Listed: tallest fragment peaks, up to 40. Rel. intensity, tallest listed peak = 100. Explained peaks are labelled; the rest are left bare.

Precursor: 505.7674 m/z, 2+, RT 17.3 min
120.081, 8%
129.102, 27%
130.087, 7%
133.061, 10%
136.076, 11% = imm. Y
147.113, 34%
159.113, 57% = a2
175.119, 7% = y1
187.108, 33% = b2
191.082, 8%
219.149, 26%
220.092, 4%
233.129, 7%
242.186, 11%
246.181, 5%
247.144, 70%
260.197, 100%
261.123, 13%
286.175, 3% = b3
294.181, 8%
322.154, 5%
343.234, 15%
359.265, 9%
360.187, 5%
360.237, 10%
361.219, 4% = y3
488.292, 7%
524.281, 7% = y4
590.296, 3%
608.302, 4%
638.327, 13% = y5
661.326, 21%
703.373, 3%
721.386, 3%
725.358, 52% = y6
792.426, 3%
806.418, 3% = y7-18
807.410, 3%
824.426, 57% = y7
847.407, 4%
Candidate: SVVSNYSVR
Est. probability: 0.99
Modifications: none | Mass error: +1.0 ppm | Explained intensity: 36% | Backbone bonds with an ion: 6 of 8 | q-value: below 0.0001 | Protein's organism: Cellulophaga lytica | Order not shown by the fragments: S1-V2, S7-V8

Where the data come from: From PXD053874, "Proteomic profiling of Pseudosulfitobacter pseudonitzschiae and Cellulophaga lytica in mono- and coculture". The study covers Cellulophaga lytica and Pseudosulfitobacter pseudonitzschiae. Digest: trypsin. Which instrument and fragmentation? Orbitrap Exploris 480 and HCD.